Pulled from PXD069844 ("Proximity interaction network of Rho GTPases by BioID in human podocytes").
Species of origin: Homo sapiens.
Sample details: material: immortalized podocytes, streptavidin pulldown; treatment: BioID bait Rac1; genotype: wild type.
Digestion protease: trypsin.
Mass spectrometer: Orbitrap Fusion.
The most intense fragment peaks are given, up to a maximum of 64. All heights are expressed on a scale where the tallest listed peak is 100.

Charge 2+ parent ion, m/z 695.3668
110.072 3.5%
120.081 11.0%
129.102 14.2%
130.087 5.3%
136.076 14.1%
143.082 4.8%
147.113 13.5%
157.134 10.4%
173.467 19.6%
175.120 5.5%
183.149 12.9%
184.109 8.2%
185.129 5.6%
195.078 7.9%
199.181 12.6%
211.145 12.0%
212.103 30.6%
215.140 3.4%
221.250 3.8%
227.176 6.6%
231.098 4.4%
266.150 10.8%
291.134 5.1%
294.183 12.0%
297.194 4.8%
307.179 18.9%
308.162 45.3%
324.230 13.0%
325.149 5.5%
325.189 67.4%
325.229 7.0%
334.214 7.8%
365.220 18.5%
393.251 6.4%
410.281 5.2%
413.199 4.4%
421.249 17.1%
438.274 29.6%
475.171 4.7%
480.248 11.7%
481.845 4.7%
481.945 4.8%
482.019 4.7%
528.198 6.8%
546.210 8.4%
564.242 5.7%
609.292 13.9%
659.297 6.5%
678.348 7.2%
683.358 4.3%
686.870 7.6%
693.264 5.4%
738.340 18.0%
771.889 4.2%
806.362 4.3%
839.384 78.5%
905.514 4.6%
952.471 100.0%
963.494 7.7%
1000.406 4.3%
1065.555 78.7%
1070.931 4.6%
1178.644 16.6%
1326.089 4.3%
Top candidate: NPLLITEEDAFK [firm, 99%]
Modified residues: none; Calculated monoisotopic mass: 1388.7187 Da; Error: +0.2 ppm; Backbone bonds with an ion: 10 of 11; From protein: Switch-associated protein 70 (SWAP70, Q9UH65); Organism: Homo sapiens; Neutral mass: 1388.719 Da; Stretches of unproven order: N1-P2
Explained peaks:
110.072 3.5% [?]
120.081 11.0% [imm. F]
129.102 14.2% [y1-H2O]
130.087 5.3% [y1-NH3]
136.076 14.1% [?]
143.082 4.8% [?]
147.113 13.5% [y1]
157.134 10.4% [?]
173.467 19.6% [?]
175.120 5.5% [?]
183.149 12.9% [internal PL-CO]
184.109 8.2% [a2]
185.129 5.6% [?]
195.078 7.9% [b2-NH3]
199.181 12.6% [internal LL-CO]
211.145 12.0% [internal PL]
212.103 30.6% [b2]
215.140 3.4% [internal IT]
221.250 3.8% [?]
227.176 6.6% [internal LL]
231.098 4.4% [internal TE]
266.150 10.8% [?]
291.134 5.1% [?]
294.183 12.0% [y2]
297.194 4.8% [a3]
307.179 18.9% [b3-H2O]
308.162 45.3% [b3-NH3]
324.230 13.0% [internal PLL]
325.149 5.5% [?]
325.189 67.4% [b3]
325.229 7.0% [?]
334.214 7.8% [?]
365.220 18.5% [y3]
393.251 6.4% [?]
410.281 5.2% [a4]
413.199 4.4% [?]
421.249 17.1% [b4-NH3]
438.274 29.6% [b4]
475.171 4.7% [internal TEED]
480.248 11.7% [y4]
481.845 4.7% [?]
481.945 4.8% [?]
482.019 4.7% [?]
528.198 6.8% [?]
546.210 8.4% [?]
564.242 5.7% [?]
609.292 13.9% [y5]
659.297 6.5% [?]
678.348 7.2% [?]
683.358 4.3% [?]
686.870 7.6% [?]
693.264 5.4% [?]
738.340 18.0% [y6]
771.889 4.2% [?]
806.362 4.3% [?]
839.384 78.5% [y7]
905.514 4.6% [?]
952.471 100.0% [y8]
963.494 7.7% [?]
1000.406 4.3% [?]
1065.555 78.7% [y9]
1070.931 4.6% [?]
1178.644 16.6% [y10]
1326.089 4.3% [?]